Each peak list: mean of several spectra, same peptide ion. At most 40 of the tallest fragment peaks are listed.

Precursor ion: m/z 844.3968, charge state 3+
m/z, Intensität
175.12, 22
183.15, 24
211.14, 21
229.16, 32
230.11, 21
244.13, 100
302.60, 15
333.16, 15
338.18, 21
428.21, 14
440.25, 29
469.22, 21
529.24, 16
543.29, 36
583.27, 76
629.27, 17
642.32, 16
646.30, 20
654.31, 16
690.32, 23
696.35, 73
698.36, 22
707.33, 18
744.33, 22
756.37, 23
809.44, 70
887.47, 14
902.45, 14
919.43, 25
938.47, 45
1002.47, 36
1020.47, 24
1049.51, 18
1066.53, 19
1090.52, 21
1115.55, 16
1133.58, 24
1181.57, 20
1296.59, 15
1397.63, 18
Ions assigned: 175.12 -> y1 +R | 338.18 -> y2 +Y | 469.22 -> y3 +M | 583.27 -> y4 +N | 696.35 -> y5 +I | 809.44 -> y6 +L | 938.47 -> y7 +E | 529.24 -> b4 | 642.32 -> b5 +L | 756.37 -> b6 +N | 919.43 -> b7 +Y | 1020.47 -> b8 +T | 1049.51 -> y8-H2O | 1002.47 -> b8-H2O | 1115.55 -> b9-H2O
Candidate peptides: {"LYDHLNYTLTDDQ(deam)ELINMYR": 0.85, "LYDHLN(deam)YTLTDDQELINMYR": 0.15}
The peaks do not settle the modification site.
Calculated monoisotopic mass: 2530.1686 Da
Explained intensity: 46%
Residues whose order the peaks leave open: L1-H4, L9-Q13

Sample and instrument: Sample origin: Escherichia coli. Fragmentation used: HCD.